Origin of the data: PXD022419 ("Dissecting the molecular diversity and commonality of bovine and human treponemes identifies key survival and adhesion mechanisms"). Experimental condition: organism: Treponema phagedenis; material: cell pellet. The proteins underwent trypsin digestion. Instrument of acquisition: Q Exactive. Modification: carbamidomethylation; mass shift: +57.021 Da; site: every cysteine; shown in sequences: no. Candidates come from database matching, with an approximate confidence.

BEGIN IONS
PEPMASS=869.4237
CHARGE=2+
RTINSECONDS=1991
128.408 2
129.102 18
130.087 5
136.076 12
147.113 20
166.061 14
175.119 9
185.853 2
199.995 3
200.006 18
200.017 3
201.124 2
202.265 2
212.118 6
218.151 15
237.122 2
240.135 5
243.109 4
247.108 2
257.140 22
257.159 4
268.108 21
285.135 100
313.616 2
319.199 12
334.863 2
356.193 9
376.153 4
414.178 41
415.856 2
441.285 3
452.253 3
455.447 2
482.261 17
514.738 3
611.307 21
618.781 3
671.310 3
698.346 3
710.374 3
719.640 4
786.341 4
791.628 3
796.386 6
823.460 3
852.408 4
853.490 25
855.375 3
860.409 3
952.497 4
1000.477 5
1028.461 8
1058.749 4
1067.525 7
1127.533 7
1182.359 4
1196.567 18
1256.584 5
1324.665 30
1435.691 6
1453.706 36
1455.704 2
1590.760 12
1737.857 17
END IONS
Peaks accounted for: 147.113 (y1 +K); 218.151 (y2 +A); 319.199 (y3 +T); 482.261 (y4 +Y); 611.307 (y5 +E); 710.374 (y6 +V); 823.460 (y7 +L); 952.497 (y8 +E); 1067.525 (y9 +D); 1196.567 (y10 +E); 1324.665 (y11 +K); 1453.706 (y12 +E); 1590.760 (y13 +H); 285.135 (b2 +FH); 414.178 (b3 +E); 671.310 (b5 +KE); 786.341 (b6 +D); 1028.461 (b8 +EL); 514.738 (b8++); 1127.533 (b9 +V); 1256.584 (b10 +E); 129.102 (y1-H2O); 130.087 (y1-NH3); 201.124 (y2-NH3); 1435.691 (y12-H2O); 257.140 (a2); 1000.477 (a8); 860.409 (p-H2O++); 136.076 (immonium Y)
Sequence: FHEKEDELVEYTAK
Probability correct: 99%
Other candidates: nothing close
Calculated mass: 1736.8257 Da; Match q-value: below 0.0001; From protein: Isoleucine--tRNA ligase (ileS, A0AAE6ITW3); Location: 898-911; Measured neutral mass: 1736.833 Da; Order not fixed by the main ion series: none